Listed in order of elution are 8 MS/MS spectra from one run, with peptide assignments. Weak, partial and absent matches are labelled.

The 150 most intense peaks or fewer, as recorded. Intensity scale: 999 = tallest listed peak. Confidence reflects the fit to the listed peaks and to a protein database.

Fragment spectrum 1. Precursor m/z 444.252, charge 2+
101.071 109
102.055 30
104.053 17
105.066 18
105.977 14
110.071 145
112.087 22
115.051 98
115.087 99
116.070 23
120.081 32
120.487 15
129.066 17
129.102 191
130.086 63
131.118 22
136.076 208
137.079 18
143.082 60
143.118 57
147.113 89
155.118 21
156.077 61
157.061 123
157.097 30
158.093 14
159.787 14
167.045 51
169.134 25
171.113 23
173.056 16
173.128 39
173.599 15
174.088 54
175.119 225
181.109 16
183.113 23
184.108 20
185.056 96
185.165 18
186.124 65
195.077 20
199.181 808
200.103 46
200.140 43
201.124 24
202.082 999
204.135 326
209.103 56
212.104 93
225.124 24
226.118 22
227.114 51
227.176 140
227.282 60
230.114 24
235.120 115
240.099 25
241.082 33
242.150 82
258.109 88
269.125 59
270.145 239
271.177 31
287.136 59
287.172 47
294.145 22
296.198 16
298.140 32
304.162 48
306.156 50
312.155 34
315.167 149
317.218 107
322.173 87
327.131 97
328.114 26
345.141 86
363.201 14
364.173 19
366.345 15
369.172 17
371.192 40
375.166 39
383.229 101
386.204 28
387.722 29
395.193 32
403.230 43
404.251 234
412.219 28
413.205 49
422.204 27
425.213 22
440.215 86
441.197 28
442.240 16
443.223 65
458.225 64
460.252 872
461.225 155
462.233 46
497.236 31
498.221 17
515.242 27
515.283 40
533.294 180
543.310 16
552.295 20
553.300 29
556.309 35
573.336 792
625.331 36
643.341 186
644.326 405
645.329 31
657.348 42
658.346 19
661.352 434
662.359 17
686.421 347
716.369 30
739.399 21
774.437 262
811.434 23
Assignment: SNIIGVER, probability 0.99
Modified residues: none | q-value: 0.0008 | Termini: one end was not made by the enzyme | Residues whose order the peaks leave open: S1-N2
Assigned peaks: 102.055 (imm(E)), 112.087 (imm(R-NH3)), 158.093 (y1-NH3), 174.088 (a2), 175.119 (y1), 185.056 (b2-NH3), 202.082 (b2), 287.136 (y2-NH3), 287.172 (y5^2+), 298.140 (b3-NH3), 304.162 (y2), 315.167 (b3), 386.204 (y3-NH3), 403.230 (y3), 442.240 (y4-H2O), 460.252 (y4), 556.309 (y5-NH3), 573.336 (y5), 686.421 (y6)

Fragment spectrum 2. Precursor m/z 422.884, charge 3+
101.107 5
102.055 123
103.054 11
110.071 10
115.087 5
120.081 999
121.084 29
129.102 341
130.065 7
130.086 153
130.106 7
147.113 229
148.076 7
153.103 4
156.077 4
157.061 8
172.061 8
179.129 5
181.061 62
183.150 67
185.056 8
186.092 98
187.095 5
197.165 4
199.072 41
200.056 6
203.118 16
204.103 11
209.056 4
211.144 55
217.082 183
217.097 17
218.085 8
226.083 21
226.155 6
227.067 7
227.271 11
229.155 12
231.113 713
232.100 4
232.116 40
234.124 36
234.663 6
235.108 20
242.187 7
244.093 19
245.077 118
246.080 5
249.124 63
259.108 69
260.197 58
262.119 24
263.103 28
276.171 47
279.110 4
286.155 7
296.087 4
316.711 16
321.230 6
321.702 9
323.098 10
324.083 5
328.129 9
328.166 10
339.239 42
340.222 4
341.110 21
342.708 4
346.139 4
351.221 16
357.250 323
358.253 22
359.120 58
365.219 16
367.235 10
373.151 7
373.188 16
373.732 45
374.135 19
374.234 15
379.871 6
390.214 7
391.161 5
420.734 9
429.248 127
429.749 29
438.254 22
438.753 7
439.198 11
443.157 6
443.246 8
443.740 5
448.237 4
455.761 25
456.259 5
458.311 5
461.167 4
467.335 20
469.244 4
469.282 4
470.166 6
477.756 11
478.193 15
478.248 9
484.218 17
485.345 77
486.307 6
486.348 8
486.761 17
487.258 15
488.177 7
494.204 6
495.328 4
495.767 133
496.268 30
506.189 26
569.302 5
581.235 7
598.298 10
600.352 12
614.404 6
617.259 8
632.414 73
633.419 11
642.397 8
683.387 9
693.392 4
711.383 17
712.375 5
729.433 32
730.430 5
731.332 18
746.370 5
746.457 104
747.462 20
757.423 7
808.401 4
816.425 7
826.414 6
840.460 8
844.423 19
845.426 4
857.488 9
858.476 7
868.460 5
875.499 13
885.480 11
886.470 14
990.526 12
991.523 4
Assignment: EFDENFKPLK, probability 0.50; or EFDENFKPIK, probability 0.50
These differ only by I and L, which have the same mass.
Assigned peaks (first sequence): 101.107 (imm(K)), 102.055 (a1), 120.081 (imm(F)), 121.084 (imm(F) isotope), 129.102 (y1-H2O), 130.086 (y1-NH3), 130.106 (y1-H2O isotope), 147.113 (y1), 179.129 (y3^2+), 183.150 (int(PL-CO)), 211.144 (int(PL)), 217.082 (int(DE-CO)), 218.085 (int(DE-CO) isotope), 226.083 (int(EN-H2O)), 226.155 (int(KP)), 227.067 (int(DE-H2O)), 234.124 (int(NF-CO)), 234.663 (y4-NH3^2+), 235.108 (int(FD-CO)), 242.187 (y2-H2O), 244.093 (int(EN)), 245.077 (int(DE)), 246.080 (int(DE) isotope), 249.124 (a2), 259.108 (b2-H2O), 260.197 (y2), 262.119 (int(NF)), 263.103 (int(FD)), 276.171 (int(FK)), 316.711 (y5^2+), 339.239 (y3-H2O), 340.222 (y3-NH3), 341.110 (int(DEN-H2O)), 357.250 (y3), 358.253 (y3 isotope), 359.120 (int(DEN)), 365.219 (y6-NH3^2+), 373.151 (int(ENF-H2O)), 373.732 (y6^2+), 374.135 (b3-H2O), 374.234 (y6^2+ isotope), 379.871 (y9^3+), 390.214 (int(NFK)), 391.161 (int(ENF)), 429.248 (y7-H2O^2+), 429.749 (y7-H2O^2+ isotope), 438.254 (y7^2+), 438.753 (y7^2+ isotope), 467.335 (y4-H2O), 485.345 (y4), 486.307 (int(FKPL)), 486.348 (y4 isotope), 486.761 (y8-H2O^2+), 487.258 (y8-H2O^2+ isotope), 495.767 (y8^2+), 496.268 (y8^2+ isotope), 506.189 (int(FDEN)), 569.302 (y9^2+), 632.414 (y5), 633.419 (y5 isotope), 729.433 (y6-NH3), 730.430 (y6-NH3 isotope), 746.457 (y6), 747.462 (y6 isotope), 857.488 (y7-H2O), 858.476 (y7-NH3), 875.499 (y7), 990.526 (y8), 991.523 (y8 isotope)

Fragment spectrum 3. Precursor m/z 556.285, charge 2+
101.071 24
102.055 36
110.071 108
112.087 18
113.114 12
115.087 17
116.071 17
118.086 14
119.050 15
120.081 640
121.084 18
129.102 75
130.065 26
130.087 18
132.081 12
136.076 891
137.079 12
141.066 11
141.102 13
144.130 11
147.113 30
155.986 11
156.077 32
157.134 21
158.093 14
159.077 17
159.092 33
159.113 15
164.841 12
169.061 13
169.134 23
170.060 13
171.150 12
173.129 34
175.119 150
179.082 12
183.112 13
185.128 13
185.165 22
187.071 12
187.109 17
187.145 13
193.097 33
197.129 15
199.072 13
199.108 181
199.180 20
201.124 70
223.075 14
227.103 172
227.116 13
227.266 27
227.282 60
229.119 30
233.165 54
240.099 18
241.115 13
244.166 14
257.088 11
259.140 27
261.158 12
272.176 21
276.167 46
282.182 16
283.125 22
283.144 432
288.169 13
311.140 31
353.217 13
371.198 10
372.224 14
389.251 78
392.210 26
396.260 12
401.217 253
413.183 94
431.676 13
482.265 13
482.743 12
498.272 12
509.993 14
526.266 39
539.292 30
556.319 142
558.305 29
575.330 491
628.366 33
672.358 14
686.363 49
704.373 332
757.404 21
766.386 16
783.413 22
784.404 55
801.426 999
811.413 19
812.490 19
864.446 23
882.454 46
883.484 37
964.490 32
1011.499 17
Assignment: FYPEWLTR, probability 0.99
Modified residues: none | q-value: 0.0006 | Termini: one end was not made by the enzyme | Residues whose order the peaks leave open: none
Assigned peaks: 102.055 (imm(E)), 112.087 (imm(R-NH3)), 120.081 (imm(F)), 121.084 (imm(F) isotope), 136.076 (imm(Y)), 137.079 (imm(Y) isotope), 158.093 (y1-NH3), 159.092 (imm(W)), 175.119 (y1), 199.108 (int(PE-CO)), 227.103 (int(PE)), 259.140 (y2-NH3), 276.167 (y2), 283.144 (a2), 288.169 (y4^2+), 311.140 (b2), 372.224 (y3-NH3), 389.251 (y3), 392.210 (y6-H2O^2+), 401.217 (y6^2+), 413.183 (int(PEW)), 482.743 (y7^2+), 526.266 (int(PEWL)), 558.305 (y4-NH3), 575.330 (y4), 686.363 (y5-H2O), 704.373 (y5), 783.413 (y6-H2O), 784.404 (y6-NH3), 801.426 (y6), 964.490 (y7)

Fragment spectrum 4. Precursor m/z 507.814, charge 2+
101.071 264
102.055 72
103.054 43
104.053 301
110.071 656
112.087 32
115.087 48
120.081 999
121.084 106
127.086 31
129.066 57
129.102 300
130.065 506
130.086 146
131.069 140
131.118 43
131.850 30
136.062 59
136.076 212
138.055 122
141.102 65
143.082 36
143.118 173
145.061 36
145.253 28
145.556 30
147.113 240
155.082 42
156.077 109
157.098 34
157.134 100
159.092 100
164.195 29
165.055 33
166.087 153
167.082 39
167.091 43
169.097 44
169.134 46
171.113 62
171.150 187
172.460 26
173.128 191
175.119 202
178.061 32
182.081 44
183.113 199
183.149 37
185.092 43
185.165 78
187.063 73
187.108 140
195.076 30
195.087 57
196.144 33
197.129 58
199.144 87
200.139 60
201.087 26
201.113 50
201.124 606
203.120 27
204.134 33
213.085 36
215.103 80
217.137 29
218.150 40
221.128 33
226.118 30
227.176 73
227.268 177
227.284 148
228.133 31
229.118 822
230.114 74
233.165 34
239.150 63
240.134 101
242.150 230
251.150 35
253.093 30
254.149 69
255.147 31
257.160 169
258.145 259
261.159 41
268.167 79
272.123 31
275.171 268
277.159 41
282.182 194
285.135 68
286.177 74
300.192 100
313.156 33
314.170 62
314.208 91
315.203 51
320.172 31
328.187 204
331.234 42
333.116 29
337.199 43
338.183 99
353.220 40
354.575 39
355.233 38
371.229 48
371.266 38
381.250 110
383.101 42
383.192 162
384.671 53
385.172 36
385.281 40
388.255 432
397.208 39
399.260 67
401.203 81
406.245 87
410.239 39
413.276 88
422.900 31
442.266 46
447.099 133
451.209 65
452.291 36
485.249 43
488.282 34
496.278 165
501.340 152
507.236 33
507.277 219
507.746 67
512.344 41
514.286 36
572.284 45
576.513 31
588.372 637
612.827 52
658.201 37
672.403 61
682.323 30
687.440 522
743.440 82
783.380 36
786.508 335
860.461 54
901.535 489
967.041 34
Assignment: IDVVSILQK, probability 0.99
Modified residues: none | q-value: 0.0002 | Termini: one end was not made by the enzyme | Residues whose order the peaks leave open: none
Assigned peaks: 101.071 (imm(Q)), 129.102 (y1-H2O), 130.086 (y1-NH3), 147.113 (y1), 201.124 (a2), 229.118 (b2), 257.160 (y2-H2O), 258.145 (y2-NH3), 275.171 (y2), 286.177 (y5-NH3^2+), 300.192 (a3), 314.170 (int(DVV)), 314.208 (int(SIL)), 328.187 (b3), 355.233 (int(ILQ)), 371.229 (y3-NH3), 388.255 (y3), 399.260 (int(VVSI)), 401.203 (int(DVVS)), 413.276 (int(VSIL)), 442.266 (y8-H2O^2+), 496.278 (b5-H2O), 501.340 (y4), 514.286 (b5), 588.372 (y5), 687.440 (y6), 786.508 (y7), 901.535 (y8)

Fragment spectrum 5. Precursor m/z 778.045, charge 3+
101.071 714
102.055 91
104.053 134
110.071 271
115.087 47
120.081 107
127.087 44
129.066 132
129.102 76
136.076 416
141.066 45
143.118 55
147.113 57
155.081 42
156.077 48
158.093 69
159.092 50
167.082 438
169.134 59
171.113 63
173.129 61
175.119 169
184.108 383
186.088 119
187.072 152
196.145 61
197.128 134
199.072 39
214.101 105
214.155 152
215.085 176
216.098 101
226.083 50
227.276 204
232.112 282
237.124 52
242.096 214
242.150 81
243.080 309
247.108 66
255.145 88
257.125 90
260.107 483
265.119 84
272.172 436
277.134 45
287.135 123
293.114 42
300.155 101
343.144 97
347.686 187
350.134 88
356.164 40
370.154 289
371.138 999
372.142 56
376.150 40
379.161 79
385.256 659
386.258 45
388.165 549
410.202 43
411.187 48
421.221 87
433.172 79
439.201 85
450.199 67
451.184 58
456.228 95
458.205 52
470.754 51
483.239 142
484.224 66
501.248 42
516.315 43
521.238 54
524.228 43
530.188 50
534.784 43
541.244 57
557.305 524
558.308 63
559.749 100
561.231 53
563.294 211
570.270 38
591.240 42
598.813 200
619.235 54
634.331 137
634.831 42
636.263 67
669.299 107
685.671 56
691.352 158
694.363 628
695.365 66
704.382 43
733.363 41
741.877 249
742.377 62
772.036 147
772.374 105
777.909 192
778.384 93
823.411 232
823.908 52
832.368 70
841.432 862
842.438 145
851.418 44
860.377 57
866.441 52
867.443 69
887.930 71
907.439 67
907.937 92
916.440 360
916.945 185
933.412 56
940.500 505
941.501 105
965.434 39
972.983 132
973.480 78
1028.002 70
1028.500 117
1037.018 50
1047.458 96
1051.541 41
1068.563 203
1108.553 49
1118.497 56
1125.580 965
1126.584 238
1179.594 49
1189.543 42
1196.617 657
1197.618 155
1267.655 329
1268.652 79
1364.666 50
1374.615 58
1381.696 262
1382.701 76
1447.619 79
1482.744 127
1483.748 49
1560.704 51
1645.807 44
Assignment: QMQIGEYTNAAGQVFHGDIPR, probability 0.99
Modified residues: none | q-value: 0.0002 | Termini: one end was not made by the enzyme | Residues whose order the peaks leave open: Q1-M2, G17-D18
Assigned peaks: 101.071 (a1), 102.055 (imm(E)), 104.053 (imm(M)), 110.071 (imm(H)), 120.081 (imm(F)), 129.066 (int(AG)), 136.076 (imm(Y)), 143.118 (int(IG-CO)), 158.093 (y1-NH3), 171.113 (int(IG)), 175.119 (y1), 186.088 (int(NA)), 187.072 (int(GE)), 214.155 (int(QI-CO)), 216.098 (int(TN)), 232.112 (a2), 237.124 (int(YT-CO)), 242.096 (b2-H2O), 242.150 (int(QI)), 243.080 (b2-NH3), 247.108 (int(YT-H2O)), 255.145 (y2-NH3), 257.125 (int(NAA)), 260.107 (b2), 265.119 (int(YT)), 272.172 (y2), 287.135 (int(TNA)), 293.114 (int(EY)), 300.155 (int(IGE)), 347.686 (y6^2+), 350.134 (int(GEY)), 370.154 (b3-H2O), 371.138 (b3-NH3), 372.142 (b3-NH3 isotope), 379.161 (int(YTN)), 385.256 (y3), 386.258 (y3 isotope), 388.165 (b3), 421.221 (y7^2+), 450.199 (int(YTNA)), 451.184 (int(GEYT)), 470.754 (y8^2+), 483.239 (b4-H2O), 484.224 (b4-NH3), 501.248 (b4), 534.784 (y9^2+), 541.244 (b5-NH3), 557.305 (y5), 558.308 (y5 isotope), 563.294 (y10^2+), 598.813 (y11^2+), 634.331 (y12^2+), 634.831 (y12^2+ isotope), 669.299 (b6-H2O), 691.352 (y13^2+), 694.363 (y6), 695.365 (y6 isotope), 733.363 (y14-NH3^2+), 741.877 (y14^2+), 742.377 (y14^2+ isotope), 772.036 (parent-H2O^3+), 772.374 (parent-H2O^3+ isotope), 823.411 (y15^2+), 823.908 (y15^2+ isotope), 832.368 (b7-H2O), 841.432 (y7), 842.438 (y7 isotope), 887.930 (y16^2+), 907.439 (y17-H2O^2+), 907.937 (y17-H2O^2+ isotope), 916.440 (y17^2+), 916.945 (y17^2+ isotope), 933.412 (b8-H2O), 940.500 (y8), 941.501 (y8 isotope), 965.434 (b18-H2O^2+), 972.983 (y18^2+), 973.480 (y18^2+ isotope), 1028.002 (y19-H2O^2+), 1028.500 (y19-NH3^2+), 1037.018 (y19^2+), 1047.458 (b9-H2O), 1051.541 (y9-NH3), 1068.563 (y9), 1108.553 (y10-NH3), 1118.497 (b10-H2O), 1125.580 (y10), 1126.584 (y10 isotope), 1179.594 (y11-NH3), 1196.617 (y11), 1197.618 (y11 isotope), 1267.655 (y12), 1268.652 (y12 isotope), 1364.666 (y13-NH3), 1374.615 (b13-H2O), 1381.696 (y13), 1382.701 (y13 isotope), 1482.744 (y14), 1483.748 (y14 isotope), 1645.807 (y15)

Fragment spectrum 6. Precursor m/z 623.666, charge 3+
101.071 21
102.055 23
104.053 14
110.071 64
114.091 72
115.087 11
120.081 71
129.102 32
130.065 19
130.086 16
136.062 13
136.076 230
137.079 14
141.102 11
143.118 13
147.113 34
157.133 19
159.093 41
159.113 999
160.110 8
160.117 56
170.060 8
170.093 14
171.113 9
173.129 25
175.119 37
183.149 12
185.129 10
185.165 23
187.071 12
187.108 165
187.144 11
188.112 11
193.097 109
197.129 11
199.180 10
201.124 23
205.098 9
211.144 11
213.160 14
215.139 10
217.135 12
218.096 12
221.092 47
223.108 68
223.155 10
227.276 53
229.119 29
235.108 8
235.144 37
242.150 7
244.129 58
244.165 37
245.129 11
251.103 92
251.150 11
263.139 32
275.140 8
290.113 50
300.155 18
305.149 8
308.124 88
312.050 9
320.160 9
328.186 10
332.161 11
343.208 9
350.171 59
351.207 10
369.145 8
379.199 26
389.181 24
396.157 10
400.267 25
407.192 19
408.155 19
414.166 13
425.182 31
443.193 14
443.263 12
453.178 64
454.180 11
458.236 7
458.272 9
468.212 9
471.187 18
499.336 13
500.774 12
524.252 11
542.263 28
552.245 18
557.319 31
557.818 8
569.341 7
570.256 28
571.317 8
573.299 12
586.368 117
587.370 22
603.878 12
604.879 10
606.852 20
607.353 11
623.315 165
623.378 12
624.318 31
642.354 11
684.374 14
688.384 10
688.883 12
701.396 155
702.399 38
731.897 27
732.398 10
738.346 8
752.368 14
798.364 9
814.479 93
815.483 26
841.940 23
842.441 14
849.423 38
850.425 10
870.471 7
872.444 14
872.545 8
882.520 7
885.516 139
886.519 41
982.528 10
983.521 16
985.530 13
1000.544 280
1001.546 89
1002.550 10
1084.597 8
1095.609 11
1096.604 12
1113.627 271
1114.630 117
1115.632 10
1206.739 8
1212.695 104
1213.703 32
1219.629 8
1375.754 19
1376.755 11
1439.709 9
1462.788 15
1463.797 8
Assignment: SVGYSYVIDAIDSVRPK, probability 0.99
Modified residues: none | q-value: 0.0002 | Termini: one end was not made by the enzyme | Residues whose order the peaks leave open: S1-V2
Assigned peaks: 129.102 (y1-H2O), 130.086 (y1-NH3), 136.076 (imm(Y)), 137.079 (imm(Y) isotope), 147.113 (y1), 157.133 (int(AI-CO)), 159.113 (a2), 160.117 (a2 isotope), 185.129 (int(AI)), 185.165 (int(VI-CO)), 187.071 (int(DA)), 187.108 (b2), 188.112 (b2 isotope), 193.097 (int(GY-CO)), 201.124 (int(ID-CO)), 213.160 (int(VI)), 221.092 (int(GY)), 223.108 (int(YS-CO)), 229.119 (int(ID)), 235.144 (int(YV-CO)), 244.129 (b3), 244.165 (y2), 251.103 (int(YS)), 263.139 (int(YV)), 290.113 (int(GYS-H2O)), 300.155 (int(IDA)), 308.124 (int(GYS)), 320.160 (int(VGY)), 328.186 (int(VID)), 332.161 (int(SYV-H2O)), 343.208 (int(SVR)), 350.171 (int(SYV)), 379.199 (a4), 389.181 (b4-H2O), 396.157 (int(YSY-H2O)), 400.267 (y3), 407.192 (b4), 414.166 (int(YSY)), 443.263 (y8^2+), 458.236 (int(DSVR)), 471.187 (int(GYSY)), 499.336 (y4), 500.774 (y9^2+), 557.319 (y10^2+), 557.818 (y10^2+ isotope), 569.341 (y5-NH3), 586.368 (y5), 587.370 (y5 isotope), 606.852 (y11^2+), 607.353 (y11^2+ isotope), 684.374 (y6-NH3), 688.384 (y12^2+), 688.883 (y12^2+ isotope), 701.396 (y6), 702.399 (y6 isotope), 731.897 (y13^2+), 732.398 (y13^2+ isotope), 738.346 (b7-H2O), 814.479 (y7), 815.483 (y7 isotope), 841.940 (y15^2+), 842.441 (y15^2+ isotope), 885.516 (y8), 886.519 (y8 isotope), 982.528 (y9-H2O), 983.521 (y9-NH3), 1000.544 (y9), 1001.546 (y9 isotope), 1002.550 (y9 2nd isotope), 1095.609 (y10-H2O), 1096.604 (y10-NH3), 1113.627 (y10), 1114.630 (y10 isotope), 1115.632 (y10 2nd isotope), 1212.695 (y11), 1213.703 (y11 isotope), 1375.754 (y12), 1376.755 (y12 isotope), 1462.788 (y13), 1463.797 (y13 isotope)

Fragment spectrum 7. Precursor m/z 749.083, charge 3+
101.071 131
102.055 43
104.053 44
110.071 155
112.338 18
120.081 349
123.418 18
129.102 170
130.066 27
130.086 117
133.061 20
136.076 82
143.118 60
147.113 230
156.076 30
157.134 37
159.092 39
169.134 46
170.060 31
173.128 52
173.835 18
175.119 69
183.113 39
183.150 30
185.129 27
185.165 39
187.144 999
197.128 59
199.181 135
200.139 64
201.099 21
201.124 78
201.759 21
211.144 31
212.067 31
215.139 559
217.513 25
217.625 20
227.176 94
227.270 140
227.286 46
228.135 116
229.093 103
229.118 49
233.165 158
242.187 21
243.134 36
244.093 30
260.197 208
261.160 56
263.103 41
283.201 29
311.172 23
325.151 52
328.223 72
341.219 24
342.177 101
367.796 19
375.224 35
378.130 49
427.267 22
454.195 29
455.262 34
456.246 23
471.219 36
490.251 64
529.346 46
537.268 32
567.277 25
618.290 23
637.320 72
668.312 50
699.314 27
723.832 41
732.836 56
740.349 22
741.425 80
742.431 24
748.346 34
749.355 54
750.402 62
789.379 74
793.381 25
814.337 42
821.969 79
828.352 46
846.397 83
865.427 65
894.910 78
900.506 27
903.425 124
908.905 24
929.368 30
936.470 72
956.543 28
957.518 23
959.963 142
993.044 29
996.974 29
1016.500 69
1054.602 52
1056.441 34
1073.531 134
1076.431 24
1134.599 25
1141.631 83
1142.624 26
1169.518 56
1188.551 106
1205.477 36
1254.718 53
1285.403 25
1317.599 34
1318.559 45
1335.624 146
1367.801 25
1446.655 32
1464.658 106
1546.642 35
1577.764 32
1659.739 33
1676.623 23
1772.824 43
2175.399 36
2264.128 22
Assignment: FIADGVFQLLSGQKPDAVLAR, probability 0.90
Modified residues: none | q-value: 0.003 | Termini: one end was not made by the enzyme | Residues whose order the peaks leave open: F1-I2, D4-V6, F7-Q8, G12-K14, P15-D16, A17-A20
Assigned peaks: 101.071 (imm(Q)), 120.081 (imm(F)), 175.119 (y1), 233.165 (a2), 261.160 (b2), 529.346 (y5), 741.425 (y7), 742.431 (y7 isotope), 821.969 (y15^2+), 957.518 (y18^2+), 993.044 (y19^2+), 1054.602 (y10), 1141.631 (y11), 1142.624 (y11 isotope), 1254.718 (y12), 1367.801 (y13)

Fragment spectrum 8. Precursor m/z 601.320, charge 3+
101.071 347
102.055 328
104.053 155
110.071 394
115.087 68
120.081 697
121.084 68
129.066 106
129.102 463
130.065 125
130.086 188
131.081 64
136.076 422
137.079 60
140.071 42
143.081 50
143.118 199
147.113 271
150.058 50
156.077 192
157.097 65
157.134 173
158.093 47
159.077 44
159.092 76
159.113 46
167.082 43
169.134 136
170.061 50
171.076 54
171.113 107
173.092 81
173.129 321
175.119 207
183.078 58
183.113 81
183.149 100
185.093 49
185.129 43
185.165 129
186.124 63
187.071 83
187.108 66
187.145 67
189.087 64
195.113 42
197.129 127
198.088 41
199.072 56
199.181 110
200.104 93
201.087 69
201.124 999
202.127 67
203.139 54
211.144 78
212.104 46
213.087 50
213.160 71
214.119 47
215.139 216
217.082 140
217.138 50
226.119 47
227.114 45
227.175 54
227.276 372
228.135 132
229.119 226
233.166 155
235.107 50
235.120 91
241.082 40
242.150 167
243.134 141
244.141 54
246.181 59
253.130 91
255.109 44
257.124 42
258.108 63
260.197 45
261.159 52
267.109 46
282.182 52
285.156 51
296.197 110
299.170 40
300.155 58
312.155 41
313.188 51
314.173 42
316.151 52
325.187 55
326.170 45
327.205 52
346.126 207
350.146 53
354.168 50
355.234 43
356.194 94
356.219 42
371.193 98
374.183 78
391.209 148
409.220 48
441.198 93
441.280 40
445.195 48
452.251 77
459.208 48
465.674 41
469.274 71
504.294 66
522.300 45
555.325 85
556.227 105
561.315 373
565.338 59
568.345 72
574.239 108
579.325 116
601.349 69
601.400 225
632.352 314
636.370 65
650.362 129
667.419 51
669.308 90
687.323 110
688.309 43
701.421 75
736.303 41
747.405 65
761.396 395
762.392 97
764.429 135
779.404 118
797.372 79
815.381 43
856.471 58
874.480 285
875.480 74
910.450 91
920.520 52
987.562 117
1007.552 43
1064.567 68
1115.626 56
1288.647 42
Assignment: unassigned

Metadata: Enzymatic digestion was performed using trypsin. Tandem mass spectra were obtained by HCD.